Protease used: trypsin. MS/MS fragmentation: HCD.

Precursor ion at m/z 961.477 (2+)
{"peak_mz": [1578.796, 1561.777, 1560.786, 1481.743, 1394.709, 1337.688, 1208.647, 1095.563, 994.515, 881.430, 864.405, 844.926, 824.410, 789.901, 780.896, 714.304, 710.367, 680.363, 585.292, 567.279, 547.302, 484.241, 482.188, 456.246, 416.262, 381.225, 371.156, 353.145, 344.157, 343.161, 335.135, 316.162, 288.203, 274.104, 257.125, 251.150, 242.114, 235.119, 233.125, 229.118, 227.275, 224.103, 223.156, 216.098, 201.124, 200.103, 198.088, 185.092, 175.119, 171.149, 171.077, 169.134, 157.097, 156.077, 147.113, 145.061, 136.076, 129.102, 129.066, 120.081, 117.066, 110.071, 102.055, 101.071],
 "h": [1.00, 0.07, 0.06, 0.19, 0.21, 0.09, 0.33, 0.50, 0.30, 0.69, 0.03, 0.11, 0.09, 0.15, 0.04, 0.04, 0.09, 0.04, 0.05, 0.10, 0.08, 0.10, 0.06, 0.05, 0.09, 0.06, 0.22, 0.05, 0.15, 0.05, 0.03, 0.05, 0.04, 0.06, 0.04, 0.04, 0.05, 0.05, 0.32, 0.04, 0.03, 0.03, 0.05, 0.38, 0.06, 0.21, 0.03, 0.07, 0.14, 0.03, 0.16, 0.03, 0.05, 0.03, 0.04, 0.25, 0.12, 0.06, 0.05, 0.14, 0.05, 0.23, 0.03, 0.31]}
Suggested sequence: SGAQPSGELTIGNYMGALR (confidence 99%)
Modified residues: none; Chemical formula: C81H132N24O28S; Monoisotopic mass: 1920.9364 Da; Intensity explained: 80%; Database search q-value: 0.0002; Precursor neutral mass: 1920.939 Da; Termini: one end was not made by the enzyme; Order taken from the database: S1-G2, G16-A17
Annotation: 101.071 imm. Q | 102.055 imm. E | 117.066 a2 | 129.066 internal-GA | 136.076 imm. Y | 145.061 b2 | 157.097 internal-PS-CO | 175.119 y1 | 185.092 internal-PS | 198.088 b3-H2O | 200.103 internal-AQ | 216.098 b3 | 224.103 internal-PSG-H2O | 242.114 internal-PSG | 257.125 internal-GAQ | 274.104 internal-SGE | 288.203 y2 | 316.162 a4 | 335.135 internal-GNY | 344.157 b4 | 371.156 internal-PSGE | 416.262 y4 | 484.241 internal-PSGEL | 547.302 y5 | 585.292 internal-PSGELT | 710.367 y6 | 714.304 b8 | 780.896 y15-H2O++ | 789.901 y15++ | 824.410 y7 | 844.926 y16-H2O++ | 864.405 y8-NH3 | 881.430 y8 | 994.515 y9 | 1095.563 y10 | 1208.647 y11 | 1337.688 y12 | 1394.709 y13 | 1481.743 y14 | 1560.786 y15-H2O | 1561.777 y15-NH3 | 1578.796 y15